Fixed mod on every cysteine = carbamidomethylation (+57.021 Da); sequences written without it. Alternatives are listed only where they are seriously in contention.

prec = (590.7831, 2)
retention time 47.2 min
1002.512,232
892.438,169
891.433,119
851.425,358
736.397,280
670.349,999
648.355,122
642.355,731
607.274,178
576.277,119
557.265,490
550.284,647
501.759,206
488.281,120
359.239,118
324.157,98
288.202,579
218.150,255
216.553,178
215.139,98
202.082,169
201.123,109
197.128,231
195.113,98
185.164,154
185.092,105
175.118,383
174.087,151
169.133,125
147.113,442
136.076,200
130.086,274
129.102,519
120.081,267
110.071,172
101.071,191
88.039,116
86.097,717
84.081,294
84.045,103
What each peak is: 175.12 = y(1) +R | 288.20 = y(2) +L | 359.24 = y(3) +A | 488.28 = y(4) +E | 736.40 = y(6) +FT | 851.43 = y(7) +D | 202.08 = b(2) +NS | 174.09 = a(2) | 84.05 = imm E-18 | 86.10 = imm L/I | 88.04 = imm D | 101.07 = imm Q | 120.08 = imm F
Peptide: NSQDFTEALR
Confidence: confident, 99%
Modified residues: none; Chemical formula: C49H77N15O19; Calculated monoisotopic mass: 1179.5520 Da; Mass error: -0.3 ppm; Explained intensity: 33%; Bonds covered: 7 of 9; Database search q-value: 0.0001; Protein match: NPC1-like intracellular cholesterol transporter 1 (Npc1l1, Q6T3U4); Position in protein: 1059-1068; Species: Mus musculus; Precursor neutral mass: 1179.552 Da
Probable second peptide in the scan: DREVGIPPEQSLETAK (3+), giving 147.11 = y(1) | 218.15 = y(2) | 557.27 = b(5) | 648.36 = y(6) | 670.35 = b(6) | 1002.51 = y(9)

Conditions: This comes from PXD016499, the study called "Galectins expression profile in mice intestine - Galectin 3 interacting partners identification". The sample was taken from Mus musculus. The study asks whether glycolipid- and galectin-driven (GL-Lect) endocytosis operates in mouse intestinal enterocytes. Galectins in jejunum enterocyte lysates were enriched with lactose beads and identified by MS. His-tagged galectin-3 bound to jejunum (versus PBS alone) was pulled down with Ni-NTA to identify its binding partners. Proteins were digested with trypsin. For these spectra the fragmentation method was HCD.